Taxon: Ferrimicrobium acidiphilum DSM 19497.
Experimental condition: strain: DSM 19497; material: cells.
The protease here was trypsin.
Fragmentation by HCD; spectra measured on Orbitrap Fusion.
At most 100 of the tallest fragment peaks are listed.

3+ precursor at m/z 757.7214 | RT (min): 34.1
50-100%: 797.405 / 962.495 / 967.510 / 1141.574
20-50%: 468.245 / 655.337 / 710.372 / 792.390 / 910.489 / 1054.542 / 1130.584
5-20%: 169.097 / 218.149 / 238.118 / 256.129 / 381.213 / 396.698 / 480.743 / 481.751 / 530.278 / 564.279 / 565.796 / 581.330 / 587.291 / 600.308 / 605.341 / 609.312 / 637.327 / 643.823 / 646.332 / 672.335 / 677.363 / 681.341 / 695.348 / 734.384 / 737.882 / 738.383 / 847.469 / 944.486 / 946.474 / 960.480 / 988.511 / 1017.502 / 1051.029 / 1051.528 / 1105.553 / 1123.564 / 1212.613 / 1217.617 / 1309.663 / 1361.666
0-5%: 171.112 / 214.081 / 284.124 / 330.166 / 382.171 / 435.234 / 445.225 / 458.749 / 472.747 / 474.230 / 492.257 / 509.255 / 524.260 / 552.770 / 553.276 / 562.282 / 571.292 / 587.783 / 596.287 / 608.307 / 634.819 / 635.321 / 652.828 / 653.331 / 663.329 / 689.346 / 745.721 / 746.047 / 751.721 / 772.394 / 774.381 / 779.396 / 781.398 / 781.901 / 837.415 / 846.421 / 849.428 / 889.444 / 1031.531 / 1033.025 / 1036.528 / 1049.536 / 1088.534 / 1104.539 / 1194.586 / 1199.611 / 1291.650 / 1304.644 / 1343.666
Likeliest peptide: GLPSHIELDPASSGLSEISYAK
Confidence: very strong
Elemental formula: C100H159N25O35
Theoretical neutral mass: 2270.1430 Da
Error: -0.3 ppm
Cleavages seen: 17 of 21
Source protein: mRNA interferase (mazF9, A0A0D8FWG6)
Position in protein: 54-75
Taxon: Ferrimicrobium acidiphilum
Neutral mass: 2270.142 Da
Marked peaks: 169.097 int. PA, 171.112 b2, 218.149 y2, 238.118 int. PAS-H2O, 256.129 int. PAS, 284.124 int. DPA, 330.166 int. LSE, 381.213 y3, 435.234 int. LPSH, 468.245 y4, 472.747 b9-H2O++, 481.751 b9++, 492.257 b5, 530.278 b10++, 562.282 y11-H2O++, 564.279 int. PSHIE, 565.796 b11++, 571.292 y11++, 581.330 y5, 600.308 b12-H2O++, 605.341 b6, 609.312 b12++, 643.823 b13-H2O++, 646.332 y13-H2O++, 652.828 b13++, 653.331 b13++ isotope, 655.337 y13++, 672.335 b14-H2O++, 677.363 int. PSHIEL, 681.341 b14++, 710.372 y6, 734.384 b7, 737.882 b15++, 738.383 b15++ isotope, 751.721 prec-H2O+++, 772.394 b16-H2O++, 779.396 y7-H2O, 781.398 b16++, 781.901 b16++ isotope, 797.405 y7, 847.469 b8, 910.489 y8, 944.486 b9-H2O, 962.495 b9, 967.510 y9, 1036.528 y10-H2O, 1051.029 y20++, 1051.528 y20++ isotope, 1054.542 y10, 1123.564 y11-H2O, 1130.584 b11, 1141.574 y11, 1199.611 b12-H2O, 1212.613 y12, 1217.617 b12, 1291.650 y13-H2O, 1304.644 b13, 1309.663 y13, 1343.666 b14-H2O, 1361.666 b14